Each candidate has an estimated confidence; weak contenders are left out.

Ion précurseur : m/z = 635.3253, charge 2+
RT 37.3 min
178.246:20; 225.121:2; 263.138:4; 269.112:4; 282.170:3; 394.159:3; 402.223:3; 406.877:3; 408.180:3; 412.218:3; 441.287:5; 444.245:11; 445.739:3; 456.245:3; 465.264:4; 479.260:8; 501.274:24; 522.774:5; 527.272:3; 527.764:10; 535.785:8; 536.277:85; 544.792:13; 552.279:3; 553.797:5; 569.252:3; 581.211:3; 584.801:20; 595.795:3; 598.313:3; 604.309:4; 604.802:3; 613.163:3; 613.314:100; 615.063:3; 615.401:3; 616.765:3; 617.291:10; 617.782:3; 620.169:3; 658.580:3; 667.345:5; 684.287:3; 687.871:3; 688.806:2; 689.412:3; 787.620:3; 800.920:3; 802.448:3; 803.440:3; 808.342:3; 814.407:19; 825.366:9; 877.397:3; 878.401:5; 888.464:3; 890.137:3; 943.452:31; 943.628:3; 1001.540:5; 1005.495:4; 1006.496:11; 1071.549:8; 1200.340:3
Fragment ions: 269.112: y2; 456.245: b4; 501.274: b8²⁺; 527.272: y8-H2O²⁺; 527.764: y8-NH3²⁺; 535.785: b9-H2O²⁺; 536.277: y8²⁺; 544.792: b9²⁺; 584.801: y9²⁺; 667.345: y5; 814.407: y6; 888.464: b7; 943.452: y7; 1001.540: b8; 1071.549: y8
Leading candidate: TPKEFREISY
Assignment confidence: 0.99
Modifications: none
Formula: C58H88N14O18
Calculated mass: 1268.6401 Da
Precursor mass error: -3.2 ppm
Explained intensity: 44%
Bond coverage: 8 of 9
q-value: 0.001
Protein match: Poly [ADP-ribose] polymerase 1 (PARP1, P09874)
Taxon: Homo sapiens
Residues the ladder does not order: R6-E7

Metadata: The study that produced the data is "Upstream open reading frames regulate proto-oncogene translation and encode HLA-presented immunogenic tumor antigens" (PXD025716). The sample was sourced from Homo sapiens. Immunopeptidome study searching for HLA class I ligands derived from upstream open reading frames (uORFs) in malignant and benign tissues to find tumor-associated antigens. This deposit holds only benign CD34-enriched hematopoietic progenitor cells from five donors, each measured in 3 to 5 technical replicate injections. Conditions of this sample: material: CD34-enriched hematopoietic progenitor cells from mobilized blood; clinical group: benign (no hematological malignancy); extract: HLA class I peptides (W6/32 immunoaffinity); method: nano-LC-MS/MS, Orbitrap Fusion Lumos, CID, positive. No protease was used to prepare these peptides. Ion dissociation was performed by CID.